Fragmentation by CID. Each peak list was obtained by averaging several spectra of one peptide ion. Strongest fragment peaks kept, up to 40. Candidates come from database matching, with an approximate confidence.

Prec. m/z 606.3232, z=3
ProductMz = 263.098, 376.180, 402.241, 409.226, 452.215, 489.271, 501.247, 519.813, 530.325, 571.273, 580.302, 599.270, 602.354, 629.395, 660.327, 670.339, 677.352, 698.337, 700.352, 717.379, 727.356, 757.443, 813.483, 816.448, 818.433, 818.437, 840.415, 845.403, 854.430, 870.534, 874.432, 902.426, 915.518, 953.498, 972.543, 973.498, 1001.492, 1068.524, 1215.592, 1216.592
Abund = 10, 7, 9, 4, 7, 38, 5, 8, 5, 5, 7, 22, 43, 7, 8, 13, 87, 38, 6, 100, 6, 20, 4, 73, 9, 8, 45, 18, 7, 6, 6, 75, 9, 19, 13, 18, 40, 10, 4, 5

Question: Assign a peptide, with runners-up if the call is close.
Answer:
1. SERPEVFGVVDLSNLR	99%

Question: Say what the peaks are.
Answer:
ion	m/z
int. EVF	376.180
y3	402.241
b4-H2O	452.215
y4	489.271
b9(2+)	501.247
a5	571.273
b5	599.270
y5	602.354
a6	670.339
b6	698.337
y6-NH3	700.352
y6	717.379
y7	816.448
b7	845.403
a8	874.432
b8	902.426
y8	915.518
y9	972.543
a9	973.498
b9	1001.492
b11	1215.592
b11 M+1	1216.592

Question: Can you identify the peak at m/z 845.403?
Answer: You are looking at b7 at m/z 845.403, which corresponds to the first 7 residues (SERPEVF), charge 1+.

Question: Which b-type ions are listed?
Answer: b5, b6, b7, b8, b9 and b11.

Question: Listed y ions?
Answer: y3, y4, y5, y6, y7, y8 and y9.